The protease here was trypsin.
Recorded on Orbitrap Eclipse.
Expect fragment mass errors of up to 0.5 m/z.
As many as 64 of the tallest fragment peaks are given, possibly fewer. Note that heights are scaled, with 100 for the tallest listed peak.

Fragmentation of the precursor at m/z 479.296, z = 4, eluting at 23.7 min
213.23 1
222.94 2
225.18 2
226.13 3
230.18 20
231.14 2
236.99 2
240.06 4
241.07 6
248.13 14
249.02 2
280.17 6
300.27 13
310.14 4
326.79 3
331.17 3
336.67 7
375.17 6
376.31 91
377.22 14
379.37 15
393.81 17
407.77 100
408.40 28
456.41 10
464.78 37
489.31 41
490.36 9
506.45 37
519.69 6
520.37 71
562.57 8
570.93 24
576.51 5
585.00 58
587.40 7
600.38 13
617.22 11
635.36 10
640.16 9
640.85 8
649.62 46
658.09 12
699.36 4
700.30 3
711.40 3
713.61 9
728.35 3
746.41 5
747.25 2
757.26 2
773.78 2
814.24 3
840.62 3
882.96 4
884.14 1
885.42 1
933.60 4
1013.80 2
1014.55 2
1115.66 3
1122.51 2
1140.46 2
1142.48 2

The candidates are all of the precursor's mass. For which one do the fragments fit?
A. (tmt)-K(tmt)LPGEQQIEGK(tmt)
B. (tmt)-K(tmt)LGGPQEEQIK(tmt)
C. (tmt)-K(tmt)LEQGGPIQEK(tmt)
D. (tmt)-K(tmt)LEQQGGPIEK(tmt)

Answer: B
b and y ions matched: 4 for A, 15 for B, 6 for C and 6 for D.

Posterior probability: 99%
Fragment annotation: 376.31 is y1 +K(tmt) | 489.31 is y2 +I | 617.22 is y3 +Q | 746.41 is y4 +E | 587.40 is b1 +(tmt)-K(tmt) | 379.37 is b3^2 +LG | 407.77 is b4^2 +G | 456.41 is b5^2 +P | 520.37 is b6^2 +Q | 585.00 is b7^2 +E | 649.62 is b8^2 +E | 713.61 is b9^2 +Q | 600.38 is y3-NH3 | 728.35 is y4-H2O | 640.85 is b8-NH3^2 or b8-H2O^2 | 377.22 is y1 13C | 490.36 is y2 13C | 747.25 is y4 13C